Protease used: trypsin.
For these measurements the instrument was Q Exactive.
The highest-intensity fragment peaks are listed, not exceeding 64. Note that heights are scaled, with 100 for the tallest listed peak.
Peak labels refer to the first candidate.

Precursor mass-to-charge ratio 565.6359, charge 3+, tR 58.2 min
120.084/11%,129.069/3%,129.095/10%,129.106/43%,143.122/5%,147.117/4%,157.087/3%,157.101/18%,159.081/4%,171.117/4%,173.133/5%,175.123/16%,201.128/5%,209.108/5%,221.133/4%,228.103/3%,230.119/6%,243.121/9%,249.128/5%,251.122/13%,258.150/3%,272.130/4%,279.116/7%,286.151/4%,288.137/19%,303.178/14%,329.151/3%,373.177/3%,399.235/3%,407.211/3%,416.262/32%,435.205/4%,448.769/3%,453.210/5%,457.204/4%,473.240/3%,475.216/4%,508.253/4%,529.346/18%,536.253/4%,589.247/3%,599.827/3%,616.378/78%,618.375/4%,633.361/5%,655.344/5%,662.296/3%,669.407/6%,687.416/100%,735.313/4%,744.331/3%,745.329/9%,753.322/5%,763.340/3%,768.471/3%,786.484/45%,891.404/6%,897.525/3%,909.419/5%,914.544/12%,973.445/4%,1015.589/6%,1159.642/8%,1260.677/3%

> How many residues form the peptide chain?
16 residues in total.

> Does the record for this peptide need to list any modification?
No modification to report.

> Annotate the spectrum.
y2: 303.178
y3: 416.262
y4: 529.346
y5: 616.378
y6: 687.416
y7: 786.484
y8: 914.544
y9: 1015.589
y11: 1159.642
b3: 288.137
b4: 435.205
b5: 536.253
b9: 909.419
y2-NH3: 286.151
y3-NH3: 399.235
y6-H2O: 669.407
y7-H2O: 768.471
y8-NH3: 897.525
y8-H2O^2: 448.769
b7-H2O: 662.296
b8-H2O: 763.340
b9-H2O: 891.404
a4: 407.211
a5: 508.253
internal-VA-CO: 143.122
internal-VA: 171.117
internal-SL: 201.128
internal-FT-CO: 221.133
internal-FT: 249.128
internal-MF-CO: 251.122
internal-VAS: 258.150
internal-MF: 279.116

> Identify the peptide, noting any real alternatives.
GVMFTGSTQVASLLQR (0.99)

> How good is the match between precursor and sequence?
Using the theoretical m/z of 565.6347, one obtains an error of +2.2 ppm.

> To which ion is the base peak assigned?
That's y6 at m/z 687.416, in other words the last 6 residues (ASLLQR), charge 1+.